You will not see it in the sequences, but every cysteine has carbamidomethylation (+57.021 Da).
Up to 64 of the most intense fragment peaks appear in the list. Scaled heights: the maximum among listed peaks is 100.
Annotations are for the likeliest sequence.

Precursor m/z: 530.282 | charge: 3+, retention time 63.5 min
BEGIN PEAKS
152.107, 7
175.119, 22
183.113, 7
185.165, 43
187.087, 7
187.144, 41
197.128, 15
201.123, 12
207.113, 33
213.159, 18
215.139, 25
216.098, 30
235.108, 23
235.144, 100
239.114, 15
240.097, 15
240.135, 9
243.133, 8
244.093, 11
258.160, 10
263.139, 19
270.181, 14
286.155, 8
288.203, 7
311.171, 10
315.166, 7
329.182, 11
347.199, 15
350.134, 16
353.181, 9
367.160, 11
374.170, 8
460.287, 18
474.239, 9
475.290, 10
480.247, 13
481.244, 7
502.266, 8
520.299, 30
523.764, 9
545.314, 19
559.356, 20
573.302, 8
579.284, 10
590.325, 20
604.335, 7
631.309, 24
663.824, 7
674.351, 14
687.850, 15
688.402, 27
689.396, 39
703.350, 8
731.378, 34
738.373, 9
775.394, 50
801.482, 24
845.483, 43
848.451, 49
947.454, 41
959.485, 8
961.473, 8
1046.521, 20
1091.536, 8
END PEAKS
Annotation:
545.314 → y5+
674.351 → y6+
731.378 → y7+
947.454 → y9+
1046.521 → y10+
523.764 → y10++
631.309 → y12++
687.850 → y13++
738.373 → y14++
215.139 → b2+
579.284 → y11-NH3++
197.128 → b2-H2O+
187.144 → a2+
244.093 → GEG internal
311.171 → LSQ-H2O internal
315.166 → SQV internal
329.182 → LSQ internal
Best candidate: LTLSQVTDGEGGRQK
Estimated probability: 99%
PTMs: none
Formula: C65H113N21O25
Theoretical neutral mass: 1587.8216 Da
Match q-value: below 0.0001
Source protein: Translation initiation factor IF-2 (infB, Q5LWL4)
Protein positions: 209-223
Precursor neutral mass: 1587.824 Da
Further peaks fit a co-eluting peptide: LVGVVSSAVAR, charge 2, m/z 529.32; its peaks: y1+ 175.119, b2+ 213.159, b3+ 270.181, y6+ 590.325, y7+ 689.396, y9+ 845.483

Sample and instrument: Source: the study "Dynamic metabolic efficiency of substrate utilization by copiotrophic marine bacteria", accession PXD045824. The study's record names Alteromonas macleodii and Ruegeria pomeroyi DSS-3. Experimental condition: strain: DSS-3; material: cells; medium: acetate. Protein cleavage by trypsin. Measured on Orbitrap Fusion.